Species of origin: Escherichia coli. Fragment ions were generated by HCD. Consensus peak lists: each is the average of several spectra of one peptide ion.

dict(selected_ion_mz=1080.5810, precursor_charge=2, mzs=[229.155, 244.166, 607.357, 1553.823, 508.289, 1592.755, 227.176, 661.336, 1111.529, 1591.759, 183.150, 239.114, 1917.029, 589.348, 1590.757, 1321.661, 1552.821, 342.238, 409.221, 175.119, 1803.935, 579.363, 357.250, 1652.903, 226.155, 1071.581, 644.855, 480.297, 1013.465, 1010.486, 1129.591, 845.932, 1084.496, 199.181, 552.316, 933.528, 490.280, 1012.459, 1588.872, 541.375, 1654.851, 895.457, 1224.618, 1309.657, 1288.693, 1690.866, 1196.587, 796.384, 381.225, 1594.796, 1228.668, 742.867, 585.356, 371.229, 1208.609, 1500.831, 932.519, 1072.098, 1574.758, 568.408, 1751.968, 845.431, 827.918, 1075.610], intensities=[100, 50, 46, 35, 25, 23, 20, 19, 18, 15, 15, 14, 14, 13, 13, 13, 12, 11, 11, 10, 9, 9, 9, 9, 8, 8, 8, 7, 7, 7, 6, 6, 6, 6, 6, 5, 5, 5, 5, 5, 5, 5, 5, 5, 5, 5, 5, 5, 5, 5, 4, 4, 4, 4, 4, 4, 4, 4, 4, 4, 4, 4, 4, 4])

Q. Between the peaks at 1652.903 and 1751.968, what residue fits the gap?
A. Delta = 99.065; match: valine (V) (residue mass 99.068).

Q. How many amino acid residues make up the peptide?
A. 21 residues long.

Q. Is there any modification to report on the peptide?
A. Yes, as follows: deamidation on N12.

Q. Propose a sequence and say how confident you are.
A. HTGLVVPLDAAN[Deamidated]VDTDAIIPK
Estimated confidence: near certain
Lower-ranked matches: none

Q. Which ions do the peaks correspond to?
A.
199.18	internal II-28
226.16	y2-18
227.18	internal II
239.11	b2
244.17	y2
357.25	y3
371.23	internal TGLV
381.23	a4
409.22	b4
480.30	a5
490.28	b5-18
508.29	b5
541.38	y5
579.36	a6
589.35	b6-18
607.36	b6
644.86	b13^2+
845.93	b17^2+
932.52	b9
1071.58	prec-18^2+
1072.10	prec-17^2+
1228.67	y12
1288.69	b13
1553.82	y15
1652.90	y16
1690.87	b17
1751.97	y17
1803.94	b18
1917.03	b19

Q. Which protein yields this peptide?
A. 3-isopropylmalate dehydratase small subunit (leuD, P30126), residues 8 to 28.